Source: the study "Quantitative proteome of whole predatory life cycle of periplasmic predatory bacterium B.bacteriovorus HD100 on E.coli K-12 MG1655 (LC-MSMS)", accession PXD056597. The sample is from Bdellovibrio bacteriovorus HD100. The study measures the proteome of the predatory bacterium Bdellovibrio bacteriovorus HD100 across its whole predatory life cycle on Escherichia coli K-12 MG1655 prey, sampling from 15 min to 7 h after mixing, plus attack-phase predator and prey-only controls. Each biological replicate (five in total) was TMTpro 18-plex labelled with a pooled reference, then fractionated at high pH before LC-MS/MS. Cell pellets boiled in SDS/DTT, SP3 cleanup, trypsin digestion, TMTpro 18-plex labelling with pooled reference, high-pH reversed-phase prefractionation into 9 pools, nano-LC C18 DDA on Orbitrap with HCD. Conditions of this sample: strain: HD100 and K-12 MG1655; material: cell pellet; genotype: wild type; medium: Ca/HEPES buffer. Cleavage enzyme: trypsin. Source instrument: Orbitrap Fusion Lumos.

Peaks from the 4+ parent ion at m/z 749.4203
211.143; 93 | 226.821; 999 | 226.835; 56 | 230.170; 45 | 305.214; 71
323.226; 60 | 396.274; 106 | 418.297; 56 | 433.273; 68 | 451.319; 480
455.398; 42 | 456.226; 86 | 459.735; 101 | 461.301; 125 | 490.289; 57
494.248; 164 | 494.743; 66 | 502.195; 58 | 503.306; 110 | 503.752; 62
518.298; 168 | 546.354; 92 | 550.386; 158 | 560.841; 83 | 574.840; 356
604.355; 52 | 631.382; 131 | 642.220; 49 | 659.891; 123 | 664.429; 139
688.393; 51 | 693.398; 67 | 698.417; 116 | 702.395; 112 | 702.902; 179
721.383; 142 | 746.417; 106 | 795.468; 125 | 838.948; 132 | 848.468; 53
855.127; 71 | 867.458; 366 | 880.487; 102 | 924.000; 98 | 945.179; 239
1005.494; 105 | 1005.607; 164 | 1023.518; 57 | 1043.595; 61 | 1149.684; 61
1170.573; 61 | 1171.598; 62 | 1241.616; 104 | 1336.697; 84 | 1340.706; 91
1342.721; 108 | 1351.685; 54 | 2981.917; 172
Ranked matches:
1. [+304.2071]-REQFLGLIGGESPAWEEALRK[+304.2071]: 0.90
Precursor mass error: -2.1 ppm | Share of listed intensity explained: 34% | Protein match: Flagellar motor switch protein FliG C-terminal domain-containing protein (B9G79_14110, A0A1Z3NB04) | Location: 28-48 | Organism: Bdellovibrio bacteriovorus
Peak annotations: 305.214 [whole tag]; 396.274 [y4++]; 451.319 [y1]; 518.298 [b6++]; 574.840 [b7++]; 631.382 [b8++]; 659.891 [b9++]; 693.398 [y9-H2O++]; 702.395 [y9++]; 702.902 [y9++ 13C]; 838.948 [y12++]; 867.458 [y13++]; 880.487 [b14++]; 924.000 [y14++]
Further peaks fit a co-eluting peptide: [+304.2071]-GVMENTSFAPLMNVK[+304.2071] (3+), giving 461.301 [b2]; 550.386 [y2]; 664.429 [y3]; 721.383 [b4]; 795.468 [y4]; 1005.607 [y6]; 1170.573 [b8]; 1241.616 [b9]